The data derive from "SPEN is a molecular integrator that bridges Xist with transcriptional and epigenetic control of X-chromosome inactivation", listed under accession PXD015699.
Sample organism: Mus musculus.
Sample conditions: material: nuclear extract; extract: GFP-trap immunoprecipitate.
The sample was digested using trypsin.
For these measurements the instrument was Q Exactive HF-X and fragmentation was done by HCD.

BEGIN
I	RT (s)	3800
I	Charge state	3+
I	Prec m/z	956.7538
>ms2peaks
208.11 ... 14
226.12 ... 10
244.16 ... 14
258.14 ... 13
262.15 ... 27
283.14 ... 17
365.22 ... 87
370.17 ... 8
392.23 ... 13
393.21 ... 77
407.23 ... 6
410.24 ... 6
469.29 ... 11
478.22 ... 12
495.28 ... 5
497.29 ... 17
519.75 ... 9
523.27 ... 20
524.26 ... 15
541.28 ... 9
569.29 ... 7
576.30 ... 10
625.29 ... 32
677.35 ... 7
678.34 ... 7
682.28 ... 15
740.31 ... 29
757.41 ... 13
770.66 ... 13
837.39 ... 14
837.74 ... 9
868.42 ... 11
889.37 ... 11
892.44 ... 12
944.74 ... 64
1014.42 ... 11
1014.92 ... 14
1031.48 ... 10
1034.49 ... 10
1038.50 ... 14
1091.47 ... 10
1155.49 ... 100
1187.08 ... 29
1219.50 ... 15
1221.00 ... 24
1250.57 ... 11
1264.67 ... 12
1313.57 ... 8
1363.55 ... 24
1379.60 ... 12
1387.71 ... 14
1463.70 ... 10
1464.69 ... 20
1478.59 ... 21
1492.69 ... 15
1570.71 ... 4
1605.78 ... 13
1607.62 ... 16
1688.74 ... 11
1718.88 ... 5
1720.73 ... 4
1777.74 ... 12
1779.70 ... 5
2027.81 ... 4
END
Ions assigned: b2-H2O 208.11 | b2 226.12 | y2 262.15 | b4-H2O 392.23 | b4-NH3 393.21 | b4 410.24 | y4 478.22 | b5-H2O 523.27 | b5-NH3 524.26 | b5 541.28 | y5 625.29 | y6 740.31 | y7 868.42 | y8 1031.48 | y21-H2O²⁺ 1155.49 | y22-H2O²⁺ 1221.00 | y24-NH3²⁺ 1313.57
Sequences that fit:
* QPAIMP[Oxidation]GQSYGLEDGSCSYKDFSESR	fairly confident
Calculated monoisotopic mass: 2867.2378 Da
Mass error: +0.6 ppm
Matched intensity: 38%
Bond coverage: 9 of 25
Protein's organism: Mus musculus
Probable co-eluting peptide: FVIHPESNNLIIIETDHNAYTEATK (3+, m/z 957.15): b4 497.29 | y9 1034.49 | b9 1038.50 | y11 1250.57 | b11 1264.67 | y12 1379.60 | y13 1492.69 | y14 1605.78